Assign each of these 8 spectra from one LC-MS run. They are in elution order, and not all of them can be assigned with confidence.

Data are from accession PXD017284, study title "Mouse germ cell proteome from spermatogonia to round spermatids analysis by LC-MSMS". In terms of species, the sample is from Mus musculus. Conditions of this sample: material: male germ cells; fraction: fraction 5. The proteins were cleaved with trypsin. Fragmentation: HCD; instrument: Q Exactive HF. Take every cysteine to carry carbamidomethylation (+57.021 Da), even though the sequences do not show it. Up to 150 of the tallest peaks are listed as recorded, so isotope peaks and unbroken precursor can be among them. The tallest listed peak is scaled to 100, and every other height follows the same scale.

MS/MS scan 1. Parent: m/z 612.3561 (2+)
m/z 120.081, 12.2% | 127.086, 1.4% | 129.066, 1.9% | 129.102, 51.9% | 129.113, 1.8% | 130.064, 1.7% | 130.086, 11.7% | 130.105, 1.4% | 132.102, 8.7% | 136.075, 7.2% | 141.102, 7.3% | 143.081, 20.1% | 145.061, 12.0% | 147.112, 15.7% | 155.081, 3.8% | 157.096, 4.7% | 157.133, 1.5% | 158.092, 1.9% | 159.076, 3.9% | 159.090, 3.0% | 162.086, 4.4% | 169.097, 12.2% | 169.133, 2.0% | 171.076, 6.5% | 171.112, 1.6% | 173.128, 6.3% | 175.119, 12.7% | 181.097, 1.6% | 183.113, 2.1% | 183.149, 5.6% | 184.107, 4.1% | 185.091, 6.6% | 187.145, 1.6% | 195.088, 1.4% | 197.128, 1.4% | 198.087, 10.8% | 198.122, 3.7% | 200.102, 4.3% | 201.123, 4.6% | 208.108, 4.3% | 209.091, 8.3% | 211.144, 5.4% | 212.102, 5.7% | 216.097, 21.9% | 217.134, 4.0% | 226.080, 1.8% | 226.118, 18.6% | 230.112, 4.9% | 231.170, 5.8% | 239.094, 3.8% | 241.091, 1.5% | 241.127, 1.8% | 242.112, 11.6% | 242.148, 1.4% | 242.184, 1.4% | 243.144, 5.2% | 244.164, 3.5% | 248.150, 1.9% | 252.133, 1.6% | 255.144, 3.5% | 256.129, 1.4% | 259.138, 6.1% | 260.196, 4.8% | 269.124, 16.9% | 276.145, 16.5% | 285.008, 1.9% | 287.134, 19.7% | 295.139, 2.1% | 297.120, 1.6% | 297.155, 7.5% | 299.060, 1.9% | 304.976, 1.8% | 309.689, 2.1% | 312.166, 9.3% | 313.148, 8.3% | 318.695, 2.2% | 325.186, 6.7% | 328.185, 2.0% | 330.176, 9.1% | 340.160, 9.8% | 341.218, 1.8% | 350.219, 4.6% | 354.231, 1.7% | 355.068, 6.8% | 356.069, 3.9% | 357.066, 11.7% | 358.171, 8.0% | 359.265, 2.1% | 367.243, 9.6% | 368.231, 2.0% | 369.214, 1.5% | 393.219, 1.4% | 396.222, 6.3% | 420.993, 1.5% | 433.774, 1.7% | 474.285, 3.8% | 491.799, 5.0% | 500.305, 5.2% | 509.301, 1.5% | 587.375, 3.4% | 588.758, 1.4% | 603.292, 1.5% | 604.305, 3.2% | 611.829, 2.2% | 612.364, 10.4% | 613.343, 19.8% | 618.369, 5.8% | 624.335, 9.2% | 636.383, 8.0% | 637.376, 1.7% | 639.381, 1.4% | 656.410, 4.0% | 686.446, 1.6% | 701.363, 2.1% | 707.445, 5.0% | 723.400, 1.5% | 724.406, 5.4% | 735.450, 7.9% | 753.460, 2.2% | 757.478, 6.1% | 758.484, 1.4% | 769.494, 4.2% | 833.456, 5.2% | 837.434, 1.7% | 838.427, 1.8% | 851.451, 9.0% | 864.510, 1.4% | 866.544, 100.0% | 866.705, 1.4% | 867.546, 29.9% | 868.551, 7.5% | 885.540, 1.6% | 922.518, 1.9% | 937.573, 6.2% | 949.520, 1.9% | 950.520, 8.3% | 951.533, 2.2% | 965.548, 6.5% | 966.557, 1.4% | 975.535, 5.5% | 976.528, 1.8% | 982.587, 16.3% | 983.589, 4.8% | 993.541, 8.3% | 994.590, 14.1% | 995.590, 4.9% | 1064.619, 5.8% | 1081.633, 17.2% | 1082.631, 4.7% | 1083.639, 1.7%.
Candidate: AASGAPLRPATVL (99%)
Explained peaks: 866.544 = y8, 867.546 = y8 13C, 216.097 = int. ASG, 143.081 = b2, 287.134 = b4, 226.118 = int. GAP, 1081.633 = y11, 269.124 = b4-H2O, 994.590 = y10, 198.087 = int. ASG-H2O, 340.160 = b5-H2O, 367.243 = int. PLR, 330.176 = a5, 132.102 = y1, 313.148 = int. SGAP, 993.541 = b11, 358.171 = b5, 636.383 = int. PLRPAT, 868.551 = y8 13C2, 965.548 = a11, 937.573 = y9, 259.138 = a4, 231.170 = y2, 212.102 = b3-H2O, 975.535 = b11-H2O, 724.406 = b8, 500.305 = y5, 230.112 = b3, 995.590 = y10 13C, 1082.631 = y11 13C, 769.494 = y7, 656.410 = y6, 129.113 = Imm-R, 433.774 = y8^2+, 1083.639 = y11 13C2, 369.214 = int. PATV, 639.381 = y6-NH3, 966.557 = a11 13C

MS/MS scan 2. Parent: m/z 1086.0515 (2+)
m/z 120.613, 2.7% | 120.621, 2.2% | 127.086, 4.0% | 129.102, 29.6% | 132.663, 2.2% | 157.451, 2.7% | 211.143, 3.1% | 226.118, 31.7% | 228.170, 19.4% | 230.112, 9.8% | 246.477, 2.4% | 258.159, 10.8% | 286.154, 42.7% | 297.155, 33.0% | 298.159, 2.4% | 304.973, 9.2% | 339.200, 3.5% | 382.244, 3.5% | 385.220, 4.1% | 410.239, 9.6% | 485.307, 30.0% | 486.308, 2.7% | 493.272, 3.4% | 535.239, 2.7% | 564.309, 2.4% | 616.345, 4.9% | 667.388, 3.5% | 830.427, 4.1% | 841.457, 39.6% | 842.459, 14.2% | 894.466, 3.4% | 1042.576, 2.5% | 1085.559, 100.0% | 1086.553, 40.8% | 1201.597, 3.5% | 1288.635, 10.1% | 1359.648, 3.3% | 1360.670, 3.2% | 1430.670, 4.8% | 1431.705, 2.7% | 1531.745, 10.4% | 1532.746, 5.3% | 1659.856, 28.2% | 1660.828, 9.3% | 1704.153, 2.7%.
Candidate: TQPQALTAASTCVPQMPLQK via the M+1 peak (90%)
Explained peaks: 841.457 = y7, 297.155 = int. PQA, 485.307 = y4, 129.102 = y1-H2O, 842.459 = y7 13C, 1531.745 = y14, 1288.635 = y11, 230.112 = b2, 410.239 = int. PQAL, 1532.746 = y14 13C, 616.345 = y5, 339.200 = int. PLQ, 1201.597 = y10, 1359.648 = y12, 486.308 = y4 13C, 298.159 = int. PQA 13C

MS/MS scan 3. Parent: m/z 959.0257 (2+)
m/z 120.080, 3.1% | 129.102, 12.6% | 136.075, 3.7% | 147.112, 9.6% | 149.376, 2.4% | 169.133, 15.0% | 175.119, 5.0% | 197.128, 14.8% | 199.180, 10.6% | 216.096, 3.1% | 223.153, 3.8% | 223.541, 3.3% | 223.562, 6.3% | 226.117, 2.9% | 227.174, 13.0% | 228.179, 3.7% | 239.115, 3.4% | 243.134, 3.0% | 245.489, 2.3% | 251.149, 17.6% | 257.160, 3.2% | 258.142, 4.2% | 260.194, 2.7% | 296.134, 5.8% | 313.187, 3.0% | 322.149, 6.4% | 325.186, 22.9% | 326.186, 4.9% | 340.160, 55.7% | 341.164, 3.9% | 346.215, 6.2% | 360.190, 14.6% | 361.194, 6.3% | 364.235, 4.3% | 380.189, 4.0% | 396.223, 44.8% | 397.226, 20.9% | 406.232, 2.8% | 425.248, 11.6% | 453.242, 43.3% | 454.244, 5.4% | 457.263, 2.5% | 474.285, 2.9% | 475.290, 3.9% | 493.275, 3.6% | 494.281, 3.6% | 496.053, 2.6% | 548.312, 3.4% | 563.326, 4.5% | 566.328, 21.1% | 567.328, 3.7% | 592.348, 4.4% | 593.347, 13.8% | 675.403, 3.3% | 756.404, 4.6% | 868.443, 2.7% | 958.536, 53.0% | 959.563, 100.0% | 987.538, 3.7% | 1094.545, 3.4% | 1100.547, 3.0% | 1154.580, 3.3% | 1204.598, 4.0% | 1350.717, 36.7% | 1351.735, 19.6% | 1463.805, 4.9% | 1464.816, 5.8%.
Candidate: TTHLLPVQSTYSLTNIK via the M+1 peak (90%)
Explained peaks: 340.160 = b3, 453.242 = b4, 1350.717 = y12, 325.186 = int. PVQ, 566.328 = b5, 129.102 = y1-H2O, 425.248 = a4, 147.112 = y1, 322.149 = b3-H2O, 1464.816 = y13 13C, 454.244 = b4 13C, 326.186 = int. PVQ 13C, 1463.805 = y13, 364.235 = int. HLL, 475.290 = y4, 341.164 = b3 13C, 136.075 = Imm-Y, 567.328 = b5 13C, 548.312 = b5-H2O, 1154.580 = y10, 675.403 = y6, 260.194 = y2

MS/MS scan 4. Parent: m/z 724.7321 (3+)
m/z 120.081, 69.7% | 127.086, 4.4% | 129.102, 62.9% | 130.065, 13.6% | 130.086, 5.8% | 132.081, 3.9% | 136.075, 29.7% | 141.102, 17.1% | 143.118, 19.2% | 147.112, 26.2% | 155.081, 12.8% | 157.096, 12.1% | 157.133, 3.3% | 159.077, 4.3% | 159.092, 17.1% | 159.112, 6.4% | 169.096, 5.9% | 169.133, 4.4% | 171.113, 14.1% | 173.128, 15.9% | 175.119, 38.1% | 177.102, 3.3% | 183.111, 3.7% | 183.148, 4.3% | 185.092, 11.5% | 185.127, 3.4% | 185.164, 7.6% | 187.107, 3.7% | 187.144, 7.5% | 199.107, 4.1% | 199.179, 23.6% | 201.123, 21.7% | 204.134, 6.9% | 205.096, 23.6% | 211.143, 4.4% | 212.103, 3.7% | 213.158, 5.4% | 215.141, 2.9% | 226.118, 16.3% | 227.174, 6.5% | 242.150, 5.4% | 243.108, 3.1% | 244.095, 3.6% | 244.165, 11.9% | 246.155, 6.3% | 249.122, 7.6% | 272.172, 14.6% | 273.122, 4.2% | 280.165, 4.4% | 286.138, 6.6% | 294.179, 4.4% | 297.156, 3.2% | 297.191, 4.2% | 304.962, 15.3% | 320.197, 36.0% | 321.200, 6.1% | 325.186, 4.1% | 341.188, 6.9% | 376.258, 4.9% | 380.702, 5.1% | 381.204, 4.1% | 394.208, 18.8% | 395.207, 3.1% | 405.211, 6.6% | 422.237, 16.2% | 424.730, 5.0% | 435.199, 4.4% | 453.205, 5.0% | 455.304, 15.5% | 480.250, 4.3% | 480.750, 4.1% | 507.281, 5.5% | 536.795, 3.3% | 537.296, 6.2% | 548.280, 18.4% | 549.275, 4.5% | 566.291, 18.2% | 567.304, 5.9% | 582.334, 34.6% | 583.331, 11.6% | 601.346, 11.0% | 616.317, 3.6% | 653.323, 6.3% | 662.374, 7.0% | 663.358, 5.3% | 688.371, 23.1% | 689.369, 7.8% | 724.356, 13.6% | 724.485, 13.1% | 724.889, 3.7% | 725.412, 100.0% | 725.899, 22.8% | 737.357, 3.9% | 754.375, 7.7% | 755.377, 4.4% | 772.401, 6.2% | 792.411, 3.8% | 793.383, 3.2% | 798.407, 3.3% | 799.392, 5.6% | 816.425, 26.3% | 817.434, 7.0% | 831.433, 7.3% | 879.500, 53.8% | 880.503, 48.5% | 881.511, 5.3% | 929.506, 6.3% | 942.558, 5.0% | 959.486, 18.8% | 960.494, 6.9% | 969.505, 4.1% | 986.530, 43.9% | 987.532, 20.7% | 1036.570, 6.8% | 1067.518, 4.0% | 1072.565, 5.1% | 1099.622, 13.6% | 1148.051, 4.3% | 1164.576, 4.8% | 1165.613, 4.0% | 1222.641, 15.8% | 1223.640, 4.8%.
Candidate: DIHSLPPAQILGIQSGQGIAR via the M+1 peak (99%)
Explained peaks: 986.530 = y10, 175.119 = y1, 816.425 = y8, 688.371 = y7, 201.123 = a2, 987.532 = y10 13C, 959.486 = b9, 394.208 = int. PPAQ, 548.280 = b5-H2O, 566.291 = b5, 1099.622 = y11, 601.346 = y6, 689.369 = y7 13C, 831.433 = b8, 662.374 = y13-NH3^2+, 817.434 = y8 13C, 960.494 = b9 13C, 929.506 = y9, 246.155 = y2, 537.296 = b10^2+ 13C, 799.392 = y8-NH3, 242.150 = int. GIA, 663.358 = b6, 1072.565 = b10, 380.702 = b7^2+, 453.205 = b4, 435.199 = b4-H2O, 480.250 = b9^2+, 480.750 = b9^2+ 13C, 969.505 = y10-NH3, 381.204 = b7^2+ 13C, 536.795 = b10^2+, 798.407 = y8-H2O, 297.156 = int. PAQ, 395.207 = int. PPAQ 13C, 243.108 = int. GQG

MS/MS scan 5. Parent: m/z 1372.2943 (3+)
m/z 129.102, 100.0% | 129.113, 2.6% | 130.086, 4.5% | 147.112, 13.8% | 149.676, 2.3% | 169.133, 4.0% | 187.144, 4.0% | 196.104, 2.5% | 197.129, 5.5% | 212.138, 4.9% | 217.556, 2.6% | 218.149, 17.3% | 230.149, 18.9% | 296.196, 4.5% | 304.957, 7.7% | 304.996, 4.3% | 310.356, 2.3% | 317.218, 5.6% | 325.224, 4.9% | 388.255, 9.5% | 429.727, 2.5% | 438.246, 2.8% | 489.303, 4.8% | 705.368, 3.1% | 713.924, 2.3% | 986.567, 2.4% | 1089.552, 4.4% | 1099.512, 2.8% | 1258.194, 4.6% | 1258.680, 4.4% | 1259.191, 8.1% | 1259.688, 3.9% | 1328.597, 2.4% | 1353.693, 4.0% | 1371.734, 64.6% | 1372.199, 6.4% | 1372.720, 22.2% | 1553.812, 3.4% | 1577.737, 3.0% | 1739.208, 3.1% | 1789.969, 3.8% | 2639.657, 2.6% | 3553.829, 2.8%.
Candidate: KTGVGYPQ[Deamidated]LSAVMECADAAHGLKGHIISDGGCSCPGDVAK (30%) / KTGVGYPQLSAVMECADAAHGLKGHIISDGGCSCPGDVAK via the M+1 peak (25%) / anything else (45%)
A deamidated peptide is hard to tell from a heavier isotope of the unmodified one.
Explained peaks, taking the likeliest candidate: 129.102 = y1-H2O, 230.149 = b2, 218.149 = y2, 147.112 = y1, 317.218 = y3, 212.138 = b2-H2O, 130.086 = y1-NH3

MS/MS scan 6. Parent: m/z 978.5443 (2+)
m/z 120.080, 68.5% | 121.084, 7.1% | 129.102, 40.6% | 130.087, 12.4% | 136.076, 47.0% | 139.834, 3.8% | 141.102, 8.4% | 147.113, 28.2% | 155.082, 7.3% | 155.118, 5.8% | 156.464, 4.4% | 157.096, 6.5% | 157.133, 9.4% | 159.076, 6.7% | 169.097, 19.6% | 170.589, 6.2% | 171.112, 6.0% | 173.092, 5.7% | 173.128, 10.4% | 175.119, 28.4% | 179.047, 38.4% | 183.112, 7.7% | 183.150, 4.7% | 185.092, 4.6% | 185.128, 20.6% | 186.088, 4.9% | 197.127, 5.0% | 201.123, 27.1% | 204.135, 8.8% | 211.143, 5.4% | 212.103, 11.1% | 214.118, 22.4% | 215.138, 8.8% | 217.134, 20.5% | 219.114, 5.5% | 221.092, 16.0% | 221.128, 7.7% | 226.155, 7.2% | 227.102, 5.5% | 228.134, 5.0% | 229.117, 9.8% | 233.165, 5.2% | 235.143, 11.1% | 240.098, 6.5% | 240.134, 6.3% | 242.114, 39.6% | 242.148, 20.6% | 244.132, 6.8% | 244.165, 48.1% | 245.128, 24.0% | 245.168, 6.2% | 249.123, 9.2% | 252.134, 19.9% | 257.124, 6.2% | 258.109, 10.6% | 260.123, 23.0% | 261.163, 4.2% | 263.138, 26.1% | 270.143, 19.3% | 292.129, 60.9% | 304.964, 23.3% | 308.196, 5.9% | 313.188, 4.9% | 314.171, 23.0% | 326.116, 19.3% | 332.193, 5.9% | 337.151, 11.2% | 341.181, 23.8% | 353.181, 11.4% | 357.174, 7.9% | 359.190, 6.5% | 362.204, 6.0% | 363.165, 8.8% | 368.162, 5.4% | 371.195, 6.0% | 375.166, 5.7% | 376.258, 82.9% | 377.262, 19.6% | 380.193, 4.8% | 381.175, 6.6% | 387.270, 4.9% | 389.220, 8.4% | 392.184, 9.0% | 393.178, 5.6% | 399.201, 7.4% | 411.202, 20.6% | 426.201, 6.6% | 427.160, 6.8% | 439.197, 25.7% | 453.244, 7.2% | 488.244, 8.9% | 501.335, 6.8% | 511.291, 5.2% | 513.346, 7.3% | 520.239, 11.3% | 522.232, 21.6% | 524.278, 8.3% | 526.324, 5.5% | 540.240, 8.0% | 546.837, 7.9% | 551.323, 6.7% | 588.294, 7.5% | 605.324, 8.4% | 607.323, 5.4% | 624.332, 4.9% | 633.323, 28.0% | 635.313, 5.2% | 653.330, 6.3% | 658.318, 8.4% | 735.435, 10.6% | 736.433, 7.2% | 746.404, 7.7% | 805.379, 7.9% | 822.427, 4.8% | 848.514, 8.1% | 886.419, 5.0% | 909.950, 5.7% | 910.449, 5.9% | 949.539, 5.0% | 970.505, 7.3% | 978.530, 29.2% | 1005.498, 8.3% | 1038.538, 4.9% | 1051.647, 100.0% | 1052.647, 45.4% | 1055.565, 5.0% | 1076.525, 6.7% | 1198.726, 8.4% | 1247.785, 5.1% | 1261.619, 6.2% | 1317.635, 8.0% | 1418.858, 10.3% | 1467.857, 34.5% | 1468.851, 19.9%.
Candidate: SATVEPATFPPISGVALLGK via the M+1 peak (85%) / anything else (15%)
Explained peaks: 1051.647 = y11, 120.080 = Imm-F, 1052.647 = y11 13C, 129.102 = y1-H2O, 242.114 = b3-H2O, 1467.857 = y15, 147.113 = y1, 341.181 = b4-H2O, 260.123 = b3, 1468.851 = y15 13C, 252.134 = int. PAT-H2O, 270.143 = int. PAT, 130.087 = y1-NH3, 488.244 = b5, 204.135 = y2, 1198.726 = y12, 121.084 = Imm-F 13C, 501.335 = y5, 159.076 = b2, 359.190 = b4, 308.196 = int. PPI, 526.324 = y11^2+, 228.134 = int. GVA, 886.419 = b9-H2O

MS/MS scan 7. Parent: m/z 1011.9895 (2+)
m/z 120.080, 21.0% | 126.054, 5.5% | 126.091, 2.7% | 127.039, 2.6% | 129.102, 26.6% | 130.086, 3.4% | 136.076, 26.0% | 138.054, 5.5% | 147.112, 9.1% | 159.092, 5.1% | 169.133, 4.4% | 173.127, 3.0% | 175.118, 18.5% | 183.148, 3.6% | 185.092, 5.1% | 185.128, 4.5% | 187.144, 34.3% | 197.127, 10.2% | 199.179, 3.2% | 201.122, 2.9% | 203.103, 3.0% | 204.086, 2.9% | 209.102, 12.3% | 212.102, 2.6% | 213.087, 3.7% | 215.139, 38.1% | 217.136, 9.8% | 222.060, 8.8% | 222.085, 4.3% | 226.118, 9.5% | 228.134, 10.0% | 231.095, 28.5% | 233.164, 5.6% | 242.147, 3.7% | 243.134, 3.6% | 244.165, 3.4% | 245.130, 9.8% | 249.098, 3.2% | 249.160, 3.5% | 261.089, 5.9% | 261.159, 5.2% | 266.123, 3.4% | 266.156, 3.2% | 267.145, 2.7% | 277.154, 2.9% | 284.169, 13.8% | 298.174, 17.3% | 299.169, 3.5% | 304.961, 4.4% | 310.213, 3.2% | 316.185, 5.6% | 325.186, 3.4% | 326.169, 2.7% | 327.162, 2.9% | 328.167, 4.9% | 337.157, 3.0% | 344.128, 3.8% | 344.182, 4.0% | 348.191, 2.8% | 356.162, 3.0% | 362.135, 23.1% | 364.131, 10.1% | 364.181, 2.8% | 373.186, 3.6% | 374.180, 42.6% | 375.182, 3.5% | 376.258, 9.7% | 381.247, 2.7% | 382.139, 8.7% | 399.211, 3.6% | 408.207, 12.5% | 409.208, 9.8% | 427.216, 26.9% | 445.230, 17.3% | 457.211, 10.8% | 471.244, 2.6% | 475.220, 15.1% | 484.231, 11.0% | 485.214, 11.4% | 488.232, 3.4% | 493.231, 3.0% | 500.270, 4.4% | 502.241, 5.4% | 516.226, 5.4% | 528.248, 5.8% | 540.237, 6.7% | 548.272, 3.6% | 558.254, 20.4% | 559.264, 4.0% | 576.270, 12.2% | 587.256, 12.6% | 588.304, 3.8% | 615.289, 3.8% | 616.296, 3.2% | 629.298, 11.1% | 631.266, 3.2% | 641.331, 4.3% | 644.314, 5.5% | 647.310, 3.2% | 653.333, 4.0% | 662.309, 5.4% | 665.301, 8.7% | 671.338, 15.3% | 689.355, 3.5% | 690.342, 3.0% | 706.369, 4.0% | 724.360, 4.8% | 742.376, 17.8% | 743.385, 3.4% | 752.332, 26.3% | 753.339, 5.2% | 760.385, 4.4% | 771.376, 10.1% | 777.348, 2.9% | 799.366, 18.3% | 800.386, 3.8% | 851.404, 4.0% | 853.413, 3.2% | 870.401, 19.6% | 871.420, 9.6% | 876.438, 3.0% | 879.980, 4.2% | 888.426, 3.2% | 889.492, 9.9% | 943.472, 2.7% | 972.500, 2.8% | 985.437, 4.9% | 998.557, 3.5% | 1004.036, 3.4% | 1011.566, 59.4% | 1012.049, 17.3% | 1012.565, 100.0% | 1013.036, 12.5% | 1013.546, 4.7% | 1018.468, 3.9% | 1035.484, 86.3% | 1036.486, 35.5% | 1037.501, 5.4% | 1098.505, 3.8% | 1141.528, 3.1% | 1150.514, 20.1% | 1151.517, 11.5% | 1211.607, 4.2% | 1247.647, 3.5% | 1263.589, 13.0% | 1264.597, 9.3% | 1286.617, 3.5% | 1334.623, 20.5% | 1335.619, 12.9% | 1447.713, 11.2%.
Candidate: TLTEMLALDPSVSYQHAF (99%)
Explained peaks: 1035.484 = y9, 374.180 = y3, 215.139 = b2, 1036.486 = y9 13C, 187.144 = a2, 231.095 = int. TE, 427.216 = b4-H2O, 752.332 = y6, 136.076 = Imm-Y, 362.135 = int. TEM, 120.080 = Imm-F, 1334.623 = y12, 558.254 = b5-H2O, 1150.514 = y10, 742.376 = b7-H2O, 445.230 = b4, 298.174 = b3-H2O, 671.338 = b6-H2O, 475.220 = int. LTEM, 1263.589 = y11, 1335.619 = y12 13C, 209.102 = int. HA, 576.270 = b5, 1151.517 = y10 13C, 485.214 = y4-NH3, 1447.713 = y13, 484.231 = y4-H2O, 197.127 = b2-H2O, 245.130 = int. ML, 217.136 = int. ML-CO, 1264.597 = y11 13C, 665.301 = y5, 261.089 = int. EM, 316.185 = b3, 662.309 = int. PSVSYQ, 502.241 = y4, 753.339 = y6 13C, 185.092 = int. PS, 724.360 = y13^2+, 185.128 = int. LA, 760.385 = b7, 344.182 = int. LTE, 851.404 = y7, 1018.468 = y9-NH3, 344.128 = int. TEM-H2O, 213.087 = int. DP, 548.272 = a5, 375.182 = y3 13C, 689.355 = b6, 743.385 = b7-H2O 13C, 266.123 = int. QH, 203.103 = int. TE-CO, 326.169 = int. LDP

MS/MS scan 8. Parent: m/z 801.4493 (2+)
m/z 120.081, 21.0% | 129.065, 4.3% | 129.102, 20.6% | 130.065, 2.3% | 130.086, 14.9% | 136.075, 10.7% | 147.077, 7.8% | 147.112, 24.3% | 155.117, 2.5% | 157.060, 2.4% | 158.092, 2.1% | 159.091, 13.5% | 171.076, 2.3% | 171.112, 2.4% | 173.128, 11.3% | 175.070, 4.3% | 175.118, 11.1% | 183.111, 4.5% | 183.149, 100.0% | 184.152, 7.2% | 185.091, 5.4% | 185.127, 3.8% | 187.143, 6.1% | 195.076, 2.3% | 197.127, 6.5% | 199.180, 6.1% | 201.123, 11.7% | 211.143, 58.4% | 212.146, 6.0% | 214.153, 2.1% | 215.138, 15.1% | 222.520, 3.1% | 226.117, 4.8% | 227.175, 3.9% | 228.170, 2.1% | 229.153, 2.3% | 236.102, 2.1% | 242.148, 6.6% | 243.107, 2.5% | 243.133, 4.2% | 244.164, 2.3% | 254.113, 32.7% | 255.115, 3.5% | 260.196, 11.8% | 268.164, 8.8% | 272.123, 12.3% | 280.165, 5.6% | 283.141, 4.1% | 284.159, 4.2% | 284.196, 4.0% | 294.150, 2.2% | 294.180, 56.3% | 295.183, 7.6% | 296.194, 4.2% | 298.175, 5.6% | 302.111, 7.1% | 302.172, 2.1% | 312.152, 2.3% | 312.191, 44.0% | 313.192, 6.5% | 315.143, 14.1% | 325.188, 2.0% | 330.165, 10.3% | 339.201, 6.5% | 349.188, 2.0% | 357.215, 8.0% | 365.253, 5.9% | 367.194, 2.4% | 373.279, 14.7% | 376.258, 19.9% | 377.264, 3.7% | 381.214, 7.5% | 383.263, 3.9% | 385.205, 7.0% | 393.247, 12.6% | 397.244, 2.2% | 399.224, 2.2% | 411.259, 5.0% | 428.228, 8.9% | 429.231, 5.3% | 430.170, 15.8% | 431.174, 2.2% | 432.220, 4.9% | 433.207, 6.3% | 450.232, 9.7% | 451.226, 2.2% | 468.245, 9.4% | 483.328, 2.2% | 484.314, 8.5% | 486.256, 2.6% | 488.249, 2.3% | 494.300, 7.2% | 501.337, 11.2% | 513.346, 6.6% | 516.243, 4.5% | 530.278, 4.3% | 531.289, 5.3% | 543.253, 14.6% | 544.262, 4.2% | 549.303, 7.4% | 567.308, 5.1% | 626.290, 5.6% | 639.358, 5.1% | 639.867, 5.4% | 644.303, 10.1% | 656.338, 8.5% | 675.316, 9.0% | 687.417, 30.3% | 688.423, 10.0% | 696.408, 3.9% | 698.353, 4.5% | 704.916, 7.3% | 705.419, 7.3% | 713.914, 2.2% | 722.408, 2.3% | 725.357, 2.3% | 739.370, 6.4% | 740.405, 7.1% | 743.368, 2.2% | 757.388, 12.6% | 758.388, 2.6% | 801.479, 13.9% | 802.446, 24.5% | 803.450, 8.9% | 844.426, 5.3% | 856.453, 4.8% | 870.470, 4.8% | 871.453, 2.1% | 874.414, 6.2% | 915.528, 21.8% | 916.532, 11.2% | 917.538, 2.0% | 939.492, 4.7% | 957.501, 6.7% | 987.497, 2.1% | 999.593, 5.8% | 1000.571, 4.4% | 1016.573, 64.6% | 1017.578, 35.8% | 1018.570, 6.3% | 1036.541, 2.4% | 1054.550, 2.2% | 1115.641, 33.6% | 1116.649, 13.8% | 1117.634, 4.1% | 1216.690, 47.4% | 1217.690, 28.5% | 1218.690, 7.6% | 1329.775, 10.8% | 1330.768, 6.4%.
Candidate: SSPLTVTLDWQLIK via the M+1 peak (99%)
Explained peaks: 1016.573 = y8, 294.180 = int. PLT-H2O, 1216.690 = y10, 312.191 = int. PLT, 1017.578 = y8 13C, 1115.641 = y9, 254.113 = b3-H2O, 687.417 = y5, 1217.690 = y10 13C, 147.112 = y1, 915.528 = y7, 129.102 = y1-H2O, 430.170 = int. DWQ, 130.086 = y1-NH3, 373.279 = y3, 543.253 = int. LDWQ, 1116.649 = y9 13C, 159.091 = Imm-W, 272.123 = b3, 260.196 = y2, 916.532 = y7 13C, 501.337 = y4, 1329.775 = y11, 330.165 = int. TLD, 688.423 = y5 13C, 468.245 = b5-H2O, 428.228 = int. WQL, 484.314 = y4-NH3, 147.077 = a2, 1218.690 = y10 13C2, 295.183 = int. PLT-H2O 13C, 704.916 = y12-H2O^2+, 705.419 = y12-H2O^2+ 13C, 385.205 = b4, 313.192 = int. PLT 13C, 1330.768 = y11 13C, 280.165 = int. SPL-H2O, 298.175 = int. SPL, 429.231 = int. VTLD, 567.308 = b6-H2O, 411.259 = int. PLTV, 516.243 = int. TLDW, 175.070 = b2, 284.159 = int. TVT-H2O, 255.115 = b3-H2O 13C, 486.256 = b5, 367.194 = b4-H2O, 157.060 = b2-H2O, 312.152 = int. TLD-H2O, 431.174 = int. DWQ 13C, 483.328 = y4-H2O, 399.224 = int. SPLT, 713.914 = y12^2+, 302.172 = int. TVT, 917.538 = y7 13C2